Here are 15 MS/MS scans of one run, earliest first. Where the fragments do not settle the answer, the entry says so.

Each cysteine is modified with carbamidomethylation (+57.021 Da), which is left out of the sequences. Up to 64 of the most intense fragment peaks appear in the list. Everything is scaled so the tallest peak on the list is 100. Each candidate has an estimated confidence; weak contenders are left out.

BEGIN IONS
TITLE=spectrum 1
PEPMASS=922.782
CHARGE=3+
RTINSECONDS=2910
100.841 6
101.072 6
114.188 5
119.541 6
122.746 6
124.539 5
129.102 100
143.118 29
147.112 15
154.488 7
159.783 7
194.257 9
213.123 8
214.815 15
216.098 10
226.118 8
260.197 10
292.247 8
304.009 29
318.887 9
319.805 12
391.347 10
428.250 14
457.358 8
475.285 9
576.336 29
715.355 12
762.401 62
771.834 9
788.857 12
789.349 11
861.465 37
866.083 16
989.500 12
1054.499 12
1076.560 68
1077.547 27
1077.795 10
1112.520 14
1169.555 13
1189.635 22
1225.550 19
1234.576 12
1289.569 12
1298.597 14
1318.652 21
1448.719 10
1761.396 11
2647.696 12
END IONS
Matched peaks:
147.112 y1
260.197 y2
475.285 y4
576.336 y5
762.401 y7
861.465 y8
1076.560 y10
1189.635 y11
1169.555 y21²⁺
428.250 b4
788.857 b14²⁺
129.102 y1-H2O
715.355 y13-H2O²⁺
1225.550 y22-NH3²⁺
143.118 a2
216.098 int TN
101.072 imm(Q)
Potential peptides:
- AVKEDDESTTNKEEISQVGETSQIK as its M+1 isotope: 70%
- AVKEDDESTTN[Deamidated]KEEISQVGETSQIK: 15%

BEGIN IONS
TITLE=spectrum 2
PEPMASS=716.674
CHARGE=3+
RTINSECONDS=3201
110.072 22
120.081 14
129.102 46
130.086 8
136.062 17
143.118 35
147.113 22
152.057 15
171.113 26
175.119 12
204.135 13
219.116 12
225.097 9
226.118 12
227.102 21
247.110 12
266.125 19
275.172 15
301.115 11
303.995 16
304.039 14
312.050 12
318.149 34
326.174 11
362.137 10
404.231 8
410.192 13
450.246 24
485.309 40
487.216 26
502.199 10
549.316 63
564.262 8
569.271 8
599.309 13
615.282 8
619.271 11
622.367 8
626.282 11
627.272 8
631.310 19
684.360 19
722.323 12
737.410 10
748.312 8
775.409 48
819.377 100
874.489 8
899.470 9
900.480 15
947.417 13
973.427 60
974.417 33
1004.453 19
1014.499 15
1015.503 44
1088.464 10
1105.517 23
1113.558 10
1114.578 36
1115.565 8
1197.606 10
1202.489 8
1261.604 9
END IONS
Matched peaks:
147.113 y1
619.271 y5
748.312 y6
973.427 y8
487.216 y8²⁺
1088.464 y9
1202.489 y10
266.125 b2
450.246 b4
549.316 b5
775.409 b7
874.489 b8
129.102 y1-H2O
130.086 y1-NH3
301.115 int AND
326.174 int VPE
626.282 int PEVAND
110.072 imm(H)
Potential peptides:
- HQAIVPEVANDPQENENDK as its M+1 isotope: 99%
Mods: none
Stretches of unproven order: H1-Q2, A3-I4, P6-E7, P12-Q13, N15-D18

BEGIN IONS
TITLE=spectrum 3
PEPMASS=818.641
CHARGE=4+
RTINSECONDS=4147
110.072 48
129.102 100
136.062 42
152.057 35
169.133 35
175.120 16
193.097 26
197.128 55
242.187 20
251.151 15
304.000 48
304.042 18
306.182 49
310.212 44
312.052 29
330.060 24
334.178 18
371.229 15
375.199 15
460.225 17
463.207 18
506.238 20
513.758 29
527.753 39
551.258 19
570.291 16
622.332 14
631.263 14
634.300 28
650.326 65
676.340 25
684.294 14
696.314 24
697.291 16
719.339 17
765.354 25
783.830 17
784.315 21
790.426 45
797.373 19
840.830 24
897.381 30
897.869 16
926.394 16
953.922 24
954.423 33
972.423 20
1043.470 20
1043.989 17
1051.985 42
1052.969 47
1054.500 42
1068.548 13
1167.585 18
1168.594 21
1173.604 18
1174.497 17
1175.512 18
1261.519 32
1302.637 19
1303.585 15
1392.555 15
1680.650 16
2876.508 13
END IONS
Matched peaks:
175.120 y1
375.199 y3
506.238 y4
634.300 y5
972.423 y8
1174.497 y10
1261.519 y11
631.263 y11²⁺
1392.555 y12
783.830 y14²⁺
1680.650 y15
840.830 y15²⁺
897.381 y16²⁺
953.922 y17²⁺
1051.985 y19²⁺
242.187 b2
371.229 b3
1054.500 b9
527.753 b9²⁺
1167.585 b10
954.423 y8-H2O
1043.470 y19-NH3²⁺
310.212 int IPV
696.314 int PSTCHI
110.072 imm(H)
1168.594 b10 13C
Potential peptides:
- IKETPSTCHIPVIINSSMSSDSNHQMAER as its M+2 isotope: 99%
Mods: only the fixed ones
Stretches of unproven order: I1-K2, T4-H9, P11-V12, S20-D21, S22-H24, A27-E28

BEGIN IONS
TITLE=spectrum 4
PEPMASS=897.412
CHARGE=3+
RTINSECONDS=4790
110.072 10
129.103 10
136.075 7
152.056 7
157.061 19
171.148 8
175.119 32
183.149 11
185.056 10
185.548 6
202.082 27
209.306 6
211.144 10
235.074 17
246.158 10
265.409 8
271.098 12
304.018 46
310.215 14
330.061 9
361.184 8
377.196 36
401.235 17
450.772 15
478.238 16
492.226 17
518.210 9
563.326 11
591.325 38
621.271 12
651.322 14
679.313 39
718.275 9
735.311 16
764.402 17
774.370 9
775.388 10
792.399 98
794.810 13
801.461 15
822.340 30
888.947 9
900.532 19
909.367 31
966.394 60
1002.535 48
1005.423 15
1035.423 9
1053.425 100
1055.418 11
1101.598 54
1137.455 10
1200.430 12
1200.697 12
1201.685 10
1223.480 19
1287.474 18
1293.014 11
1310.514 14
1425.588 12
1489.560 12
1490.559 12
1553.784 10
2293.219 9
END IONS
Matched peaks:
175.119 y1
246.158 y2
377.196 y3
492.226 y4
621.271 y5
735.311 y6
822.340 y7
909.367 y8
966.394 y9
1053.425 y10
1287.474 y12
1489.560 y14
794.810 y15²⁺
202.082 b2
679.313 b7
792.399 b8
1002.535 b10
1101.598 b11
1200.697 b12
718.275 y6-NH3
1035.423 y10-H2O
518.210 y10-H2O²⁺
185.056 b2-NH3
775.388 b8-NH3
651.322 a7
764.402 a8
183.149 int LP-CO
211.144 int LP
235.074 int SM[Oxidation]
310.215 int PIV
478.238 int PATAH
591.325 int PATAHL
110.072 imm(H)
1490.559 y14 13C
Potential peptides:
- SNPATAHLPIVVN[Deamidated]SSM[Oxidation]SGSSNEDMAR as its M+1 isotope: 90%
Mods: deamidation on N13 and oxidation on M16
Stretches of unproven order: S1-N2, P3-H7, P9-I10, N13-S14, S15-M16

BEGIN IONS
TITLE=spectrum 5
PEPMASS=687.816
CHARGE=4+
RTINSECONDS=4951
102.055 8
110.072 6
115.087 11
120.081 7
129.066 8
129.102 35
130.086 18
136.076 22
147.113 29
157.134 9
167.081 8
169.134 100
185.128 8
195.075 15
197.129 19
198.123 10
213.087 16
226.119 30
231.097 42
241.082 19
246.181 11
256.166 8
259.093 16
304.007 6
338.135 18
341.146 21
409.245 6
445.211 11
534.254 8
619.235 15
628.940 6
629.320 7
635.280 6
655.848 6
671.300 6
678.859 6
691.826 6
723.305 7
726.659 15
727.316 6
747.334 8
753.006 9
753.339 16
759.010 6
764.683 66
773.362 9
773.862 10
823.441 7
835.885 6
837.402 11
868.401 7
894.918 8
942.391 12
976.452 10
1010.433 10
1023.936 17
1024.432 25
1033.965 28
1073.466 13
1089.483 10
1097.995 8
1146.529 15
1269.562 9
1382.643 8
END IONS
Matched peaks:
147.113 y1
246.181 y2
409.245 y3
534.254 y8²⁺
1269.562 y10
635.280 y10²⁺
1382.643 y11
691.826 y11²⁺
773.362 y12²⁺
837.402 y13²⁺
894.918 y14²⁺
976.452 y15²⁺
1033.965 y16²⁺
1097.995 y17²⁺
1146.529 y18²⁺
764.683 y18³⁺
259.093 b2
129.102 y1-H2O
130.086 y1-NH3
1089.483 y17-NH3²⁺
241.082 b2-H2O
338.135 b3-H2O
773.862 b13-H2O²⁺
102.055 a1
231.097 a2
169.134 int PV-CO
197.129 int PV
198.123 int PQ-CO
226.119 int PQ
341.146 int PQD
619.235 int PQDYD
747.334 int PQDYDK
136.076 imm(Y)
Potential peptides:
- EEPVPQDYDKYLSDEDREEYVK as its M+2 isotope: 99%
Mods: none
Stretches of unproven order: P3-V4, S13-D14, E15-E19

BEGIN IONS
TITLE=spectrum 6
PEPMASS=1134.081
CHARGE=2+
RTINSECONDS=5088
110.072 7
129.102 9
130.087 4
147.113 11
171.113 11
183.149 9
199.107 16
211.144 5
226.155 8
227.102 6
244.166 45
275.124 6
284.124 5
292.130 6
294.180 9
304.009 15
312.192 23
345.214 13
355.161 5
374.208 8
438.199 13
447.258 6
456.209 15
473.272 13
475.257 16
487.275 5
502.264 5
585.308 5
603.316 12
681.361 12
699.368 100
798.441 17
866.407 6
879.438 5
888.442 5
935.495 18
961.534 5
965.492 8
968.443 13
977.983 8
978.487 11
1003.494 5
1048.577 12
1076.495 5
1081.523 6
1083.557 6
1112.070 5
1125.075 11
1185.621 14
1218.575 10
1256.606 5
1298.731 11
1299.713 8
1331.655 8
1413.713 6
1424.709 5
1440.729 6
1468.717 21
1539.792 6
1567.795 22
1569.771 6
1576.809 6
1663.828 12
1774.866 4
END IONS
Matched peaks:
147.113 y1
244.166 y2
345.214 y3
473.272 y5
699.368 y7
798.441 y8
935.495 y9
1048.577 y10
1185.621 y11
1298.731 y12
1576.809 y14
1663.828 y15
977.983 y17²⁺
199.107 b2
312.192 b3
475.257 b4
603.316 b5
968.443 b8
1081.523 b9
1218.575 b10
1331.655 b11
1468.717 b12
1567.795 b13
129.102 y1-H2O
130.087 y1-NH3
226.155 y2-H2O
681.361 y7-H2O
1774.866 y16-NH3
294.180 b3-H2O
585.308 b5-H2O
888.442 b15-H2O²⁺
1003.494 b18-NH3²⁺
171.113 a2
447.258 a4
1440.729 a12
1539.792 a13
1125.075 prec-NH3²⁺
183.149 int PI-CO
211.144 int PI
227.102 int PE
284.124 int PEG
292.130 int YQ
355.161 int PEGA
374.208 int PIY
456.209 int PEGAT
487.275 int HLHV
502.264 int PIYQ
110.072 imm(H)
978.487 y17²⁺ 13C
Potential peptides:
- TPIYQSYDIHLHVPEGATPK as its M+1 isotope: 99%
Mods: none
Stretches of unproven order: T1-P2, Y7-D8, P14-E15, G16-A17

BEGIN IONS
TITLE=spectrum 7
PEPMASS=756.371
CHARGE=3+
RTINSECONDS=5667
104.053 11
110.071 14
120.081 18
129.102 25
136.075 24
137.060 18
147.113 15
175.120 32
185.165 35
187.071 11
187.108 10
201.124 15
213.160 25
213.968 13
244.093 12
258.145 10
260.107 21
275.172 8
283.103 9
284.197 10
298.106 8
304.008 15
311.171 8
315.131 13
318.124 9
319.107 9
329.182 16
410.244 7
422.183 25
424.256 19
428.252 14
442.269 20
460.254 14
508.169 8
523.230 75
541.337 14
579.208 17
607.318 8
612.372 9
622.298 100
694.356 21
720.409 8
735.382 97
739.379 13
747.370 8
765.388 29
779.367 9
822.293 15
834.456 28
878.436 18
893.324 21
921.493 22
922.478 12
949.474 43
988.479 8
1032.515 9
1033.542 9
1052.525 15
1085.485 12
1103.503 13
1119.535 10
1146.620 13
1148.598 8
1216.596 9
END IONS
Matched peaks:
175.120 y1
422.183 y3
523.230 y4
622.298 y5
735.382 y6
834.456 y7
949.474 y8
213.160 b2
284.197 b3
442.269 b5
541.337 b6
612.372 b7
1119.535 b12
318.124 y2-NH3
424.256 b5-H2O
185.165 a2
187.071 int AN[Deamidated]
201.124 int VT
244.093 int QD
258.145 int SAV
315.131 int DAQ
329.182 int ASAV
136.075 imm(Y)
Potential peptides:
- VIASAVAN[Deamidated]GGYDAQDVIVTSCR: 90%
Mods: deamidation on N8
Stretches of unproven order: V1-I2, S4-A5, N8-D12, A13-Q14, S20-C21

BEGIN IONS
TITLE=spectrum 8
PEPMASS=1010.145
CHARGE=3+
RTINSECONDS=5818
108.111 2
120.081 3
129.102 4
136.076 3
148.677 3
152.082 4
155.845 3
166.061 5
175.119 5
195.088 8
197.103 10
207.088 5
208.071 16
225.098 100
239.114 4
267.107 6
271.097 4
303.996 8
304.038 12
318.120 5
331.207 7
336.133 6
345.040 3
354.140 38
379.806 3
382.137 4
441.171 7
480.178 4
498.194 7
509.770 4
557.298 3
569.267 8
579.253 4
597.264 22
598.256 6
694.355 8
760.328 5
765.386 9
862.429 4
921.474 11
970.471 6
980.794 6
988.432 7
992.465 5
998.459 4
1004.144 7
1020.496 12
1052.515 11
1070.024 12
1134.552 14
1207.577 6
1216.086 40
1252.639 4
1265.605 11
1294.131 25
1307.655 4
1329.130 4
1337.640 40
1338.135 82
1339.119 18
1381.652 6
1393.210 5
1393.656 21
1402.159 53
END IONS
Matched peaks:
175.119 y1
331.207 y3
694.355 y6
765.386 y7
921.474 y9
1052.515 y10
1252.639 y12
1381.652 y13
862.429 y16²⁺
1020.496 y19²⁺
1070.024 y20²⁺
1134.552 y21²⁺
1216.086 y22²⁺
1265.605 y23²⁺
1294.131 y24²⁺
1337.640 y25²⁺
1402.159 y26²⁺
980.794 y27³⁺
225.098 b2
354.140 b3
441.171 b4
498.194 b5
597.264 b6
760.328 b7
988.432 b9
1207.577 y22-NH3²⁺
1329.130 y25-NH3²⁺
1393.656 y26-NH3²⁺
207.088 b2-H2O
336.133 b3-H2O
480.178 b5-H2O
579.253 b6-H2O
197.103 a2
569.267 a6
1004.144 prec-NH3³⁺
239.114 int HE-CO
267.107 int HE
120.081 imm(F)
136.076 imm(Y)
1338.135 y25²⁺ 13C
Potential peptides:
- SHESGVYEVTNTRGEESIMGVASFEVGR as its M+1 isotope: 99%
Mods: none
Stretches of unproven order: T10-T12, R13-E15, S17-I18, G20-V21, S23-E25, V26-G27

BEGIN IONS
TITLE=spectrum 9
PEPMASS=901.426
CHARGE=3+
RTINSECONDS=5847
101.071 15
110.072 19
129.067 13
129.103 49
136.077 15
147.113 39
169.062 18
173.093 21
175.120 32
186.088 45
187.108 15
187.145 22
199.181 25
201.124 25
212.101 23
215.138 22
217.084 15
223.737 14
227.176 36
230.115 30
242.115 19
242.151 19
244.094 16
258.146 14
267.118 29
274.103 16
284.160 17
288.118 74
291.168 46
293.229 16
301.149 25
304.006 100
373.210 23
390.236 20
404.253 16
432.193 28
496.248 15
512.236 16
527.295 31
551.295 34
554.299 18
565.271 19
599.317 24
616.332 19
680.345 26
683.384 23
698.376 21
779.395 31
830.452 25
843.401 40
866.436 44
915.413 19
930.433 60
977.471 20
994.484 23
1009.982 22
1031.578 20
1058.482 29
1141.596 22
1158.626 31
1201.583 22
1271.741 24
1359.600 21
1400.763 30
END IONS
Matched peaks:
147.113 y1
291.168 y3
404.253 y4
551.295 y5
680.345 y6
843.401 y7
930.433 y8
1058.482 y9
565.271 y10²⁺
186.088 b2
599.317 b6
698.376 b7
129.103 y1-H2O
616.332 y6-CH4SO
779.395 y7-CH4SO
866.436 y8-CH4SO
169.062 b2-NH3
258.146 int VSA
274.103 int GSE
373.210 int SATL
101.071 imm(Q)
136.077 imm(Y)
Potential peptides:
- GQTQALVSATLGSENDAQSYEM[Oxidation]LGSK as its M+1 isotope: 85%
- GQTQALVSATLGSEN[Deamidated]DAQSYEM[Oxidation]LGSK: 5%
Mods: oxidation on M22
Stretches of unproven order: G1-Q2, T3-L6, S8-D16, G24-S25

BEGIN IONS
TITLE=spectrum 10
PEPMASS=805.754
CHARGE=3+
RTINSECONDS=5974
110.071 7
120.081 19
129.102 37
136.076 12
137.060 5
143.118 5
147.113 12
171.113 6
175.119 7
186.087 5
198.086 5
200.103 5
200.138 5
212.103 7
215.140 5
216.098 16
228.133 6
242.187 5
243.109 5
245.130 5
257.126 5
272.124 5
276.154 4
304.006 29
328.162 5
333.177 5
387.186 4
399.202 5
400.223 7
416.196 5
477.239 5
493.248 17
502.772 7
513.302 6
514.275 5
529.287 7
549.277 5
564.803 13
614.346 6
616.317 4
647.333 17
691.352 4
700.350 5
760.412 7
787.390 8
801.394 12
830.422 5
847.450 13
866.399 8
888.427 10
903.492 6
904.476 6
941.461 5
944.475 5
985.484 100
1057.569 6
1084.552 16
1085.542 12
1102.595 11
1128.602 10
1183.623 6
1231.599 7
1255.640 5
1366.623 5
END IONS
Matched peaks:
175.119 y1
400.223 y4
514.275 y5
700.350 y6
801.394 y7
888.427 y8
985.484 y9
493.248 y9²⁺
1084.552 y10
1183.623 y11
830.422 y15²⁺
242.187 b2
513.302 b5
616.317 b11²⁺
243.109 int NAG
272.124 int N[Deamidated]GV
136.076 imm(Y)
Potential peptides:
- IKN[Deamidated]GVIENYQAVVPSTWNAGPR as its M+1 isotope: 90%
Mods: deamidation on N3
Stretches of unproven order: I1-K2, N3-V5, I6-E7, N8-A11, A19-P21

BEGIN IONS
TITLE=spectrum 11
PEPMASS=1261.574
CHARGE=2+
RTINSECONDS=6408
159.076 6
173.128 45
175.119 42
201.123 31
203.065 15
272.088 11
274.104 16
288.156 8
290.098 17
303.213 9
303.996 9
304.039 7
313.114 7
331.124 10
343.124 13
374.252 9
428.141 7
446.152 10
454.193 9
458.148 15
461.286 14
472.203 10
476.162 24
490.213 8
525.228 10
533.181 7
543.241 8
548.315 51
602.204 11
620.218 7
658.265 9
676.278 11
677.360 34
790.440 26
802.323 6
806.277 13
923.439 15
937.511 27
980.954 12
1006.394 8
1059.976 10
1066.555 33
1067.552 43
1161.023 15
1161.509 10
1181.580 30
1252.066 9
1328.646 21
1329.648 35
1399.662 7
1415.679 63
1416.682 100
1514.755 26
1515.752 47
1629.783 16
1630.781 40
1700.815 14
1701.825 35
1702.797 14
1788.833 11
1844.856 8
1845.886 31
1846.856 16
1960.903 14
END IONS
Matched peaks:
175.119 y1
303.213 y2
374.252 y3
461.286 y4
548.315 y5
677.360 y6
790.440 y7
937.511 y8
1066.555 y9
1181.580 y10
1328.646 y11
1415.679 y12
1514.755 y13
1629.783 y14
1700.815 y15
1844.856 y17
201.123 b2
288.156 b3
490.213 b5
676.278 b7
1006.394 b11
472.203 b5-H2O
543.241 b6-H2O
658.265 b7-H2O
802.323 b9-H2O
173.128 a2
1252.066 prec-NH3²⁺
159.076 int SA
203.065 int SD
272.088 int SDS-H2O
274.104 int DSA
290.098 int SDS
331.124 int SADG
1067.552 y9 13C
1329.648 y11 13C
1416.682 y12 13C
1515.752 y13 13C
1630.781 y14 13C
1701.825 y15 13C
Potential peptides:
- SISDSADGSADVSFDEFLESSAKR as its M+2 isotope: 99%
Mods: none
Stretches of unproven order: S1-I2, D4-S5, A6-D7, G8-S9

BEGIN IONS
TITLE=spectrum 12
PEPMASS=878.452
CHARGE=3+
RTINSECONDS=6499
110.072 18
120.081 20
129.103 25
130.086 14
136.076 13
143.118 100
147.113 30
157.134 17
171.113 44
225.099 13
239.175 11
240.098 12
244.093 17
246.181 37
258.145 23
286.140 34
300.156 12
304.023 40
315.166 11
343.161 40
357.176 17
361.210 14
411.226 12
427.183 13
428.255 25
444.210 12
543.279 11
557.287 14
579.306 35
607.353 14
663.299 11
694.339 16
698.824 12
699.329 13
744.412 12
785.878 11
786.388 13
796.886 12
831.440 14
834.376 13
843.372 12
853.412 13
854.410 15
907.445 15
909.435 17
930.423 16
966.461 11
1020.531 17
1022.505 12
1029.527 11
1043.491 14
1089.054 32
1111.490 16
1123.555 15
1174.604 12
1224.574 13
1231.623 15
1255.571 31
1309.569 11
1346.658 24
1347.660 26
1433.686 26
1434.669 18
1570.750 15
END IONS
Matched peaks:
147.113 y1
246.181 y2
361.210 y3
694.339 y6
907.445 y8
1020.531 y9
1346.658 y12
1433.686 y13
1570.750 y14
785.878 y14²⁺
854.410 y15²⁺
1089.054 y20²⁺
1231.623 y23²⁺
171.113 b2
286.140 b3
343.161 b4
543.279 b6
129.103 y1-H2O
130.086 y1-NH3
143.118 a2
258.145 a3
315.166 a4
225.099 int HS
110.072 imm(H)
120.081 imm(F)
1347.660 y12 13C
Potential peptides:
- AVN[Deamidated]GISGVILHHSPNDINVDFADVK as its M+1 isotope: 90%
Mods: deamidation on N3
Stretches of unproven order: A1-V2, G7-L10, P14-D16, N18-V19, D20-A22

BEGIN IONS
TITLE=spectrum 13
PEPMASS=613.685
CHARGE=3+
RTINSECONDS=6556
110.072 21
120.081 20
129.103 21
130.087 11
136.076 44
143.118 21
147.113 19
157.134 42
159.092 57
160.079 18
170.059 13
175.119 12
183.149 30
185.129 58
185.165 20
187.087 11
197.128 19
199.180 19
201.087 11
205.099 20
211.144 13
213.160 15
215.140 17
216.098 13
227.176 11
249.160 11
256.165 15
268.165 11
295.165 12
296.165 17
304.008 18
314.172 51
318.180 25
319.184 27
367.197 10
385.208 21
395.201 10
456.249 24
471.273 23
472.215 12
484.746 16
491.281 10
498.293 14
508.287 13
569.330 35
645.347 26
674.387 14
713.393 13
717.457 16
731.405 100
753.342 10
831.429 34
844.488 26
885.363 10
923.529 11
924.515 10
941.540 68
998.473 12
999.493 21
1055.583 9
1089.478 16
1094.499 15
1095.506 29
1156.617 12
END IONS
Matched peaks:
147.113 y1
674.387 y6
731.405 y7
844.488 y8
941.540 y9
471.273 y9²⁺
1055.583 y10
185.129 b2
314.172 b3
498.293 b5
569.330 b6
129.103 y1-H2O
130.087 y1-NH3
713.393 y7-H2O
923.529 y9-H2O
924.515 y9-NH3
157.134 a2
256.165 int IAA
268.165 int PLG
385.208 int AEIA
Potential peptides:
- LAEIAAITNPLGTQNAIK as its M+1 isotope: 98%
Mods: none
Stretches of unproven order: L1-A2, I4-A5, I7-T8, T13-I17

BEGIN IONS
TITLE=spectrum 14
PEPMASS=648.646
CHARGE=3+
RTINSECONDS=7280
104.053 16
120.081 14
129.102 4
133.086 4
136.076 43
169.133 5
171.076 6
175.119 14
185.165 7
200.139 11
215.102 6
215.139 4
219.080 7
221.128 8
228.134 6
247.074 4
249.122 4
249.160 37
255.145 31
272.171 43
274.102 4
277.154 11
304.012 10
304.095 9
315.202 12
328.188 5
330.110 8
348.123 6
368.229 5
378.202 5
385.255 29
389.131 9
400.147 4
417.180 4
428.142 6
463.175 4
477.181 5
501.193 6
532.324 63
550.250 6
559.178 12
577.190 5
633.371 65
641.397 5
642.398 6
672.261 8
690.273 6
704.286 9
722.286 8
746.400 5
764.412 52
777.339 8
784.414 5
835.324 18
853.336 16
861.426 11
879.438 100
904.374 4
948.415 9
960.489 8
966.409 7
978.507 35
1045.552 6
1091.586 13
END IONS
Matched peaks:
175.119 y1
272.171 y2
385.255 y3
532.324 y4
633.371 y5
764.412 y6
879.438 y7
978.507 y8
1091.586 y9
277.154 b2
378.202 b3
550.250 b5
853.336 b8
255.145 y2-NH3
368.229 y3-NH3
746.400 y6-H2O
861.426 y7-H2O
960.489 y8-H2O
704.286 b7-H2O
835.324 b8-H2O
948.415 b9-H2O
249.160 a2
215.102 int VD
215.139 int LT
219.080 int DM-CO
221.128 int TF-CO
247.074 int DM
249.122 int TF
274.102 int TGD
304.095 int N[Deamidated]GM
328.188 int LVD
330.110 int DMT-H2O
348.123 int DMT
389.131 int TGDN[Deamidated]
417.180 int N[Deamidated]GML
104.053 imm(M)
120.081 imm(F)
136.076 imm(Y)
Potential peptides:
- YLTGDN[Deamidated]GMLVDMTFLPR: 95%
Mods: deamidation on N6
Stretches of unproven order: Y1-L2, G4-D5, N6-M8

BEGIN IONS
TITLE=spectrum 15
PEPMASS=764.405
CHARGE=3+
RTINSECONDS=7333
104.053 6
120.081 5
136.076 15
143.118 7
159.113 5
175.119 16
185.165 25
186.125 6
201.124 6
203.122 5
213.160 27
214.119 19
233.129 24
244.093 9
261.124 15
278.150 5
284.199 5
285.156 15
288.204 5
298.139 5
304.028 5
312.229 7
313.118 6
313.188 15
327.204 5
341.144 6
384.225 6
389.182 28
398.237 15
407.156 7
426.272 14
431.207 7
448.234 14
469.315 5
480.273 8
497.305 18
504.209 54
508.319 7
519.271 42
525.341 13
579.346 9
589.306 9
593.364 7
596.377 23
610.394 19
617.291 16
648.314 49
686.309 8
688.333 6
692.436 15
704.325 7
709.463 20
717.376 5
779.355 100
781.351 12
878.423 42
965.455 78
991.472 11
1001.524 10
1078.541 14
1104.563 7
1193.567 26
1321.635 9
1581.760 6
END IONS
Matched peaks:
175.119 y1
288.204 y2
448.234 y3
519.271 y4
648.314 y5
779.355 y6
878.423 y7
965.455 y8
1078.541 y9
1193.567 y10
1321.635 y11
213.160 b2
312.229 b3
426.272 b4
525.341 b5
596.377 b6
709.463 b7
431.207 y3-NH3
508.319 b5-NH3
579.346 b6-NH3
692.436 b7-NH3
185.165 a2
186.125 int VN-CO
201.124 int LS
214.119 int VN
233.129 int PY-CO
244.093 int QD
261.124 int PY
284.199 int VAL
285.156 int NVA
313.188 int VVN
384.225 int VNVA
389.182 int PYQ
407.156 int YQD
504.209 int PYQD
617.291 int PYQDL
704.325 int PYQDLS
104.053 imm(M)
136.076 imm(Y)
Potential peptides:
- LVVNVALPYQDLSVMEACLR as its M+1 isotope: 99%
Mods: only the fixed ones
Stretches of unproven order: L1-V2, P8-Y9

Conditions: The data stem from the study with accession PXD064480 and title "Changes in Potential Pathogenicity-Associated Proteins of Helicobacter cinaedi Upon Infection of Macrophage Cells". Biological source: Helicobacter cinaedi CCUG 18818 = ATCC BAA-847. Experimental condition: strain: ATCC BAA-847. The proteins underwent trypsin digestion. Analysis was carried out on Q Exactive HF.